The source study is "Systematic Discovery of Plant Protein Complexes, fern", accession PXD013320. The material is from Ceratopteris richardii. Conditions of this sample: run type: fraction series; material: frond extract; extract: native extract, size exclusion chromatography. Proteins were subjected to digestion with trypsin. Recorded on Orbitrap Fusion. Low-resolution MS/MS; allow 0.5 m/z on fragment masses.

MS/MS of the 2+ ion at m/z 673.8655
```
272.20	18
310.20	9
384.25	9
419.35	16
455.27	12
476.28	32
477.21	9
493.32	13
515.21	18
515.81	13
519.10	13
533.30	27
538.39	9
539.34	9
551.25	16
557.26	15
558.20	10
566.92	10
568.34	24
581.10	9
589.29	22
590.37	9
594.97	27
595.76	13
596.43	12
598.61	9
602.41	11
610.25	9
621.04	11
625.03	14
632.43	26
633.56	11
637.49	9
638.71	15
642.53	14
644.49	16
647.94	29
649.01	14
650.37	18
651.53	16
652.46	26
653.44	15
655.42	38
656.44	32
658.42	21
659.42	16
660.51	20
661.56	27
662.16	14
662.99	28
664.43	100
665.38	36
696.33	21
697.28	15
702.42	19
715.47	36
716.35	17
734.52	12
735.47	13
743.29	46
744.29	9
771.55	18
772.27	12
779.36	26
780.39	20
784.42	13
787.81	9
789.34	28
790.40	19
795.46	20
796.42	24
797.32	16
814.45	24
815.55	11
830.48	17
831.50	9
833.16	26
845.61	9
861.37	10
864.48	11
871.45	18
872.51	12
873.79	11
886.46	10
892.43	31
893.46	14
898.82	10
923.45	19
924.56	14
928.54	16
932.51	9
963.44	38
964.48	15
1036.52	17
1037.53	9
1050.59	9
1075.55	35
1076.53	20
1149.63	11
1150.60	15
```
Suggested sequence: GVNIAIM[Oxidation]VGGFPR - firm
Monoisotopic mass: 1345.7176 Da; Precursor error: -0.9 ppm; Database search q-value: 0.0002; Order not shown by the fragments: G1-I4, P12-R13
Peaks accounted for:
m/z 272.20: y2
m/z 384.25: b4
m/z 419.35: y3
m/z 455.27: b5
m/z 476.28: y4
m/z 477.21: y4 isotope
m/z 533.30: y5
m/z 568.34: b6
m/z 632.43: y6
m/z 633.56: y6 isotope
m/z 664.43: prec-H2O++
m/z 715.47: b7
m/z 716.35: b7 isotope
m/z 779.36: y7
m/z 796.42: b8-H2O
m/z 797.32: b8-H2O isotope
m/z 814.45: b8
m/z 815.55: b8 isotope
m/z 871.45: b9
m/z 872.51: b9 isotope
m/z 892.43: y8
m/z 893.46: y8 isotope
m/z 928.54: b10
m/z 963.44: y9
m/z 964.48: y9 isotope
m/z 1075.55: b11